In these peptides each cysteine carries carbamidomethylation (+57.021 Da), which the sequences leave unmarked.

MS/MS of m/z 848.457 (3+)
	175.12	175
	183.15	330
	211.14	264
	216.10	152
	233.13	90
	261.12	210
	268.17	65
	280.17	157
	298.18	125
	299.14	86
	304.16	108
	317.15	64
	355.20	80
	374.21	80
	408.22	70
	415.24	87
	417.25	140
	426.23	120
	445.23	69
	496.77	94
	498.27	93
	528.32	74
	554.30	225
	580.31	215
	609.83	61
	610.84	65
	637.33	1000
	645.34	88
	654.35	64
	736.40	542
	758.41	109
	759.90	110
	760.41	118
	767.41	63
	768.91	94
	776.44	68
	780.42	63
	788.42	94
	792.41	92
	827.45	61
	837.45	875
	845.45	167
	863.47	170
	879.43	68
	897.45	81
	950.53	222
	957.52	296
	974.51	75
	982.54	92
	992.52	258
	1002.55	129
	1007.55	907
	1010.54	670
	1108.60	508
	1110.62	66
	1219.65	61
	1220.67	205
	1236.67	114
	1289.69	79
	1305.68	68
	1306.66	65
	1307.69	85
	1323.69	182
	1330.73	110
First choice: LPLGFTFSFPLSQTGLTVGYLER, 0.98
Formula: C121H183N27O33
Calculated mass: 2542.3472 Da
Share of listed intensity explained: 74%
Residues the ladder does not order: L1-P2, L3-F5, T6-F7, P10-L11
Fragment annotation: 175.12 is y_1, 183.15 is a_2, 211.14 is b_2, 216.10 is int. SQ, 268.17 is int. PLG, 280.17 is int. PLS-H2O, 298.18 is int. PLS, 299.14 is int. SQT-H2O, 304.16 is y_2, 317.15 is int. SQT, 415.24 is int. PLGF, 417.25 is y_3, 426.23 is int. PLSQ, 528.32 is b_5, 580.31 is y_4, 609.83 is y_11-H2O^2, 637.33 is y_5, 736.40 is y_6, 767.41 is y_14^2, 776.44 is b_7, 837.45 is y_7, 845.45 is b_8-H2O, 863.47 is b_8, 950.53 is y_8, 982.54 is a_9, 992.52 is b_9-H2O, 1007.55 is y_9, 1010.54 is b_9, 1108.60 is y_10, 1220.67 is b_11, 1236.67 is y_11, 1289.69 is b_12-H2O, 1305.68 is y_12-H2O, 1306.66 is y_12-NH3, 1323.69 is y_12

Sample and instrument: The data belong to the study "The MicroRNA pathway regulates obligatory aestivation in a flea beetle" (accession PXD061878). Sampled organism(s): Psylliodes chrysocephalus. Sample details: material: whole body, adult females (pool of 4). Protease: trypsin. The spectra come from Q Exactive, and fragmentation was by HCD.